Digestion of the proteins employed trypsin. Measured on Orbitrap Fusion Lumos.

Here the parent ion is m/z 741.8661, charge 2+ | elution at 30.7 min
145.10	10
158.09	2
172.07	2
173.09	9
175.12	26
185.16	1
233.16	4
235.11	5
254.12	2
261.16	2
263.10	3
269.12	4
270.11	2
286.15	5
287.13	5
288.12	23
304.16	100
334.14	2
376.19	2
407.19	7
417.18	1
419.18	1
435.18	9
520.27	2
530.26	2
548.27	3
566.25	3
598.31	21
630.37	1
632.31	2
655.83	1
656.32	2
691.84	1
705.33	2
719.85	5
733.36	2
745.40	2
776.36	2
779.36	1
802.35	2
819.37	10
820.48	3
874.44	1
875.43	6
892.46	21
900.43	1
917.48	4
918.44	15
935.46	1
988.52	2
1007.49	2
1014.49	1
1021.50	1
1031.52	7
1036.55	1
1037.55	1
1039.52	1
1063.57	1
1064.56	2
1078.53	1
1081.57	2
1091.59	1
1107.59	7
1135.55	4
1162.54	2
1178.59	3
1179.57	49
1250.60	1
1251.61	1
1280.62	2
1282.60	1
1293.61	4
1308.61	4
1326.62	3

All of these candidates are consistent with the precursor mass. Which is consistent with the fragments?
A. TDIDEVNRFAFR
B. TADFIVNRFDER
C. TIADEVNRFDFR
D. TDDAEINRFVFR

TADFIVNRFDER, option B. Looking at matched b and y ions, we get 2 for A, 15 for B, 2 for C and 2 for D.

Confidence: confident
Fragment annotation: 145.10 a2, 158.09 y1-NH3, 173.09 b2, 175.12 y1, 233.16 int(FI-CO), 235.11 int(DF-CO), 261.16 int(FI), 263.10 int(DF), 270.11 b3-H2O, 286.15 y2-H2O, 287.13 y2-NH3, 288.12 b3, 304.16 y2, 334.14 int(ADF), 376.19 int(DFI), 407.19 a4, 417.18 b4-H2O, 419.18 y3, 435.18 b4, 520.27 a5, 530.26 b5-H2O, 548.27 b5, 566.25 y4, 598.31 y9++, 655.83 y10++, 656.32 y10++ iso1, 705.33 y5-NH3, 733.36 parent-NH3++, 819.37 y6-NH3, 917.48 b8, 918.44 y7-NH3, 935.46 y7, 1031.52 y8-NH3, 1036.55 a9, 1037.55 a9 iso1, 1064.56 b9, 1162.54 b10-NH3, 1178.59 y9-NH3, 1179.57 b10, 1280.62 a11, 1293.61 y10-NH3, 1308.61 b11